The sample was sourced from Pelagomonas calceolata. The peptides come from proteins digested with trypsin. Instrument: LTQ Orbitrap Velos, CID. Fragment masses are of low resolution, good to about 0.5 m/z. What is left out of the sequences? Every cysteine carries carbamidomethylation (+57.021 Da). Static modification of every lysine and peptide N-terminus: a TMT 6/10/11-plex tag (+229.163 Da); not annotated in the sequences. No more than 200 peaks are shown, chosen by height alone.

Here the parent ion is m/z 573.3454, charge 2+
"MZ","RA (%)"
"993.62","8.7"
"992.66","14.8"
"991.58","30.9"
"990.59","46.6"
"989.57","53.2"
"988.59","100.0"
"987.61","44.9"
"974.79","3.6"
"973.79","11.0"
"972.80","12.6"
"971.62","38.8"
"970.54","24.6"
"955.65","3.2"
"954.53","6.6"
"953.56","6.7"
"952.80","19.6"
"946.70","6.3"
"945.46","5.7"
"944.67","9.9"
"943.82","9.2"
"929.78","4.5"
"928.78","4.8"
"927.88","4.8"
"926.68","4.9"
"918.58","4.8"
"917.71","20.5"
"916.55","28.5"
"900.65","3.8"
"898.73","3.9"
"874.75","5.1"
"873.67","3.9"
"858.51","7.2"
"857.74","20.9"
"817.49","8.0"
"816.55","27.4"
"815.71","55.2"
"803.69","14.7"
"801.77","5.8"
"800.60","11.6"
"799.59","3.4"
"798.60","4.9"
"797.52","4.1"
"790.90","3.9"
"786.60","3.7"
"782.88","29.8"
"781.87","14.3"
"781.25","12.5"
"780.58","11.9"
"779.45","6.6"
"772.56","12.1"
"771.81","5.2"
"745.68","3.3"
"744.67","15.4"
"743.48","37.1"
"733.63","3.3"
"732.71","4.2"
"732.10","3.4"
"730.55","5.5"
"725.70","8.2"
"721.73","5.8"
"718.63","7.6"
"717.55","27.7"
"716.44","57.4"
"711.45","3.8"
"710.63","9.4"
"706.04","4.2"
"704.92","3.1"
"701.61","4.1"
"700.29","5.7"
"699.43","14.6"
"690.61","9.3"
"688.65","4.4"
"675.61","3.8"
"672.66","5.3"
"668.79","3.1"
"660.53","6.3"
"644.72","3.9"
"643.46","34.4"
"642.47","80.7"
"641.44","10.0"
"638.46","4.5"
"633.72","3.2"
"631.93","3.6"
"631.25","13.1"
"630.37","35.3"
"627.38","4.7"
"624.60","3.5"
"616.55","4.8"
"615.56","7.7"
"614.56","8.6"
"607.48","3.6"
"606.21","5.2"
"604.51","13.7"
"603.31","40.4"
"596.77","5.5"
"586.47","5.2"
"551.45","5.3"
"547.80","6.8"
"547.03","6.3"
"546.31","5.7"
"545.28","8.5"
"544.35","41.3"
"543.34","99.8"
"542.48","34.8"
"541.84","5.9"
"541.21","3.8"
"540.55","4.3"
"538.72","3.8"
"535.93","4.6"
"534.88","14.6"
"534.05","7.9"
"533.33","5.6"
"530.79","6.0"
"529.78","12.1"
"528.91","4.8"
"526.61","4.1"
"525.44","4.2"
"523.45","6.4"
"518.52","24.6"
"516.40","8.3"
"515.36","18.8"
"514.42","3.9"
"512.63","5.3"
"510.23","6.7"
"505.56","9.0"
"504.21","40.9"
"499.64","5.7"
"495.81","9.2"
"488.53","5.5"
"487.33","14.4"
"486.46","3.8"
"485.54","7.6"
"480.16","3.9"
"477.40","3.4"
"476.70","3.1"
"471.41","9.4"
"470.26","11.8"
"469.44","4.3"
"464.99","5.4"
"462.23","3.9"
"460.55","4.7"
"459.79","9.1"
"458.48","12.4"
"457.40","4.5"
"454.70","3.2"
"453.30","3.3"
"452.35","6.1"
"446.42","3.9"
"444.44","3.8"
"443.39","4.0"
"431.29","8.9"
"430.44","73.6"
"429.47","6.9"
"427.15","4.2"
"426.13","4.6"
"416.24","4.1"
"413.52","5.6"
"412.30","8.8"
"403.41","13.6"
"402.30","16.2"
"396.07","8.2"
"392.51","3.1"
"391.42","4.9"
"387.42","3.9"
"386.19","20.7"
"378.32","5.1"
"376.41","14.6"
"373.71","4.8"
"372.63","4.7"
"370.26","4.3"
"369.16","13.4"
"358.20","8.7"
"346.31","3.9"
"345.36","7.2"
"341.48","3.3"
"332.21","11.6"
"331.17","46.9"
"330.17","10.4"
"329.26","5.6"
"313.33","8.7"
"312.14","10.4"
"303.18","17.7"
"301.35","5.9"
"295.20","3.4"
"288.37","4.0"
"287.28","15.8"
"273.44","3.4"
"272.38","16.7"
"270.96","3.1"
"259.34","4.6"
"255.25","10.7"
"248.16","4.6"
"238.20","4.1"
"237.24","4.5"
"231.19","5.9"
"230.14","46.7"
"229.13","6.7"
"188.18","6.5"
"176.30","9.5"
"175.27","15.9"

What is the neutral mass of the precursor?
1144.676 Da, found by subtracting 1.00728 from the m/z and multiplying the difference by 2.

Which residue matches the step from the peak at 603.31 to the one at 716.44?
Observed 113.13, residue mass 113.08, matched to leucine or isoleucine (L/I).

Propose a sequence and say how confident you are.
TVLVTGGNR
Chance of being right: 99%

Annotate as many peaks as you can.
175.27: y1, 504.21: y5, 603.31: y6, 716.44: y7, 331.17: b1, 430.44: b2, 543.34: b3, 642.47: b4, 743.48: b5, 800.60: b6, 971.62: b8, 386.19: y4-NH3, 699.43: y7-NH3, 797.52: y8-H2O, 412.30: b2-H2O, 303.18: a1, 402.30: a2, 515.36: a3, 431.29: b2 M+1, 544.35: b3 M+1, 643.46: b4 M+1, 700.29: y7-NH3 M+1, 717.55: y7 M+1, 744.67: b5 M+1, 801.77: b6 M+1, 972.80: b8 M+1